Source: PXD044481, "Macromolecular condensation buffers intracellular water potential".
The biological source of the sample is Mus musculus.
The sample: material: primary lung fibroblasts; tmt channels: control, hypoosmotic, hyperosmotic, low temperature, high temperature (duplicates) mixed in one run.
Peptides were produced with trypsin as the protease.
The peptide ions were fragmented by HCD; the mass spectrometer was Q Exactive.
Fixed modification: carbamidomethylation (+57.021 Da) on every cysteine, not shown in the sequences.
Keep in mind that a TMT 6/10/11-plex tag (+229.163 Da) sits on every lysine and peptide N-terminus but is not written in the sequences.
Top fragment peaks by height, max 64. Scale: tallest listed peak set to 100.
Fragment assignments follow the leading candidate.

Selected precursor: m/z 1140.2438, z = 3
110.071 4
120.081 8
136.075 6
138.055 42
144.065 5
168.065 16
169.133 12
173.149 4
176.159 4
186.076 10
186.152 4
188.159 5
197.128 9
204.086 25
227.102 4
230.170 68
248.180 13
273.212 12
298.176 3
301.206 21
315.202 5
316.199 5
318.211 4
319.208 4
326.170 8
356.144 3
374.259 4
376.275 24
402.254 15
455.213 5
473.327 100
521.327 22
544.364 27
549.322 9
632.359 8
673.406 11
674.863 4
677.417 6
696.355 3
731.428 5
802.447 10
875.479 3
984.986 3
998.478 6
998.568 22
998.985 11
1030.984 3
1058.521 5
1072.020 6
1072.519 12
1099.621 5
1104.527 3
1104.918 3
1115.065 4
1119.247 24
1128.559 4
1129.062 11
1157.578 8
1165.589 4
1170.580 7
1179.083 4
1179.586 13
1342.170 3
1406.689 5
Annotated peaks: {"y1 +K": 376.275, "y2 +P": 473.327, "y3 +A": 544.364, "y4 +E": 673.406, "y5 +E": 802.447, "y7 +PV": 998.568, "y8 +T": 1099.621, "b1 +A": 301.206, "b2 +T": 402.254, "b3 +F": 549.322, "b4 +M(ox)": 696.355, "b4-CH4SO": 632.359, "b5-CH4SO": 731.428, "b7-CH4SO": 875.479, "a1": 273.212, "a2": 374.259, "a3": 521.327, "PV-CO internal": 169.133, "PV internal": 197.128, "PE internal": 227.102, "TPV internal": 298.176, "PVE internal": 326.170, "PEE internal": 356.144, "PVEE internal": 455.213, "immonium F": 120.081, "immonium Y": 136.075, "intact tag": 230.170}
Likeliest peptide: ATFM(ox)VGSYGPRPEEYEFLTPVEEAPK
Confidence: 90%
Mods: oxidation on M4 | Calculated monoisotopic mass: 3417.7208 Da | Precursor mass error: -3.3 ppm | Share of listed intensity explained: 59% | Cleavages seen: 11 of 25 | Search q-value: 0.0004 | Protein match: Rho GDP-dissociation inhibitor 2 (Arhgdib, Q61599) | Residues: 138-163 | Protein's organism: Mus musculus | Neutral mass: 3417.710 Da